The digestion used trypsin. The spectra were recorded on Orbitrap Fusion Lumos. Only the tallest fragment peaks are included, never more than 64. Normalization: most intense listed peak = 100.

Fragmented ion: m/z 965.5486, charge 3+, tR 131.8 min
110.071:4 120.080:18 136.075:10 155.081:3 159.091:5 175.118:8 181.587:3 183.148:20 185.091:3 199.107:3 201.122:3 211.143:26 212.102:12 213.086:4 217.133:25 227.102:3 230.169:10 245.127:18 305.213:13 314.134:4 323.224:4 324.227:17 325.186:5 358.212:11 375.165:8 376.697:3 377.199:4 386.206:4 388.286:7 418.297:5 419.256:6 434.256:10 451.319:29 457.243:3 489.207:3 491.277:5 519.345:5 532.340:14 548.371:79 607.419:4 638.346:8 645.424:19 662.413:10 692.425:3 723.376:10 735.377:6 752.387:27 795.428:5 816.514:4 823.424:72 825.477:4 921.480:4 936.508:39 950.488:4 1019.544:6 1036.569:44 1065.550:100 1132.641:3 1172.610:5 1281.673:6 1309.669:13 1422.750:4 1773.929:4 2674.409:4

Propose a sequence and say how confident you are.
[TMTpro]-EGFNALEPFLPILIPNYNPK[TMTpro] - 99%

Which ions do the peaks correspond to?
- imm F, 120.080
- imm Y, 136.075
- internal-LP-28, 183.148
- internal-EP-28, 199.107
- internal-LP, 211.143
- internal-PN, 212.102
- internal-PF-28, 217.133
- internal-EP, 227.102
- internal-PF, 245.127
- tag ion, 305.213
- internal-LPI, 324.227
- internal-IPN, 325.186
- internal-PFL, 358.212
- internal-PNY, 375.165
- b(1), 434.256
- y(1), 451.319
- internal-PNYN, 489.207
- b(2), 491.277
- y(2), 548.371
- b(3), 638.346
- y(3), 662.413
- b(4), 752.387
- a(5), 795.428
- b(5), 823.424
- y(4), 825.477
- b(6), 936.508
- y(6)-17, 1019.544
- y(6), 1036.569
- b(7), 1065.550
- a(9), 1281.673
- b(9), 1309.669
- b(10), 1422.750